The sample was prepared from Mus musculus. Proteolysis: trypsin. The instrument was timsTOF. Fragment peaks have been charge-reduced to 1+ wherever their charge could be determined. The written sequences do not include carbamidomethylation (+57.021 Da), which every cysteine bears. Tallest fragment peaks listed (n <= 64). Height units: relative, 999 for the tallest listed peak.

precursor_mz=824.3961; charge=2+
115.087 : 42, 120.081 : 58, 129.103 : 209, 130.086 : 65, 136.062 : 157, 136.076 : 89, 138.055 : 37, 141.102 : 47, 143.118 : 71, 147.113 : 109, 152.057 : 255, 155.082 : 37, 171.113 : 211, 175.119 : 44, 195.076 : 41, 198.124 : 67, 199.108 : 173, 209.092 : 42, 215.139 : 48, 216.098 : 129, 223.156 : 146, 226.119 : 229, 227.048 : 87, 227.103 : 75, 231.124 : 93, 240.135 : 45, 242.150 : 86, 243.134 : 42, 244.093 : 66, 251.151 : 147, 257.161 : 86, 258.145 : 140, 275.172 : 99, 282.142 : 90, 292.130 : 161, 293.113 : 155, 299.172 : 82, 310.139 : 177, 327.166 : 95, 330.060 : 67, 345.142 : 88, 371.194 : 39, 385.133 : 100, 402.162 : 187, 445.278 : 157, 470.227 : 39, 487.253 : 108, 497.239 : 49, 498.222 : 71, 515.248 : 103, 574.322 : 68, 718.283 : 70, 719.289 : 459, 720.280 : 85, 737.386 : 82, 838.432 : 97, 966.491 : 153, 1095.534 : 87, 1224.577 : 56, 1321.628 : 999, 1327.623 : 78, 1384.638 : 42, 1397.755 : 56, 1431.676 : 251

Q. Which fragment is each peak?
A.
  147.113 y1
  275.172 y2
  445.278 y4
  574.322 y5
  737.386 y6
  838.432 y7
  966.491 y9
  1095.534 y10
  1224.577 y11
  1321.628 y12
  199.108 b2
  327.166 b3
  129.103 y1-H2O
  130.086 y1-NH3
  257.161 y2-H2O
  258.145 y2-NH3
  1431.676 y13-H2O
  310.139 b3-NH3
  171.113 a2
  299.172 a3
  198.124 internal PQ-CO
  209.092 internal PE-H2O
  226.119 internal PQ
  227.103 internal PE
  242.150 internal IQ
  293.113 internal YE
  136.076 imm(Y)

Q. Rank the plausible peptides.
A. TPQPEEGATYEGIQK
Estimated confidence: 99%

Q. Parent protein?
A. Mitochondrial 10-formyltetrahydrofolate dehydrogenase (Aldh1l2, Q8K009), residues 213 to 227.

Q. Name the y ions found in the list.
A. y1, y2, y4, y5, y6, y7, y9, y10, y11 and y12.

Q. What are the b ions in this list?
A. b2 and b3.

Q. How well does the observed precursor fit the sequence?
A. The computed m/z is 824.3967; the error is therefore -0.7 ppm.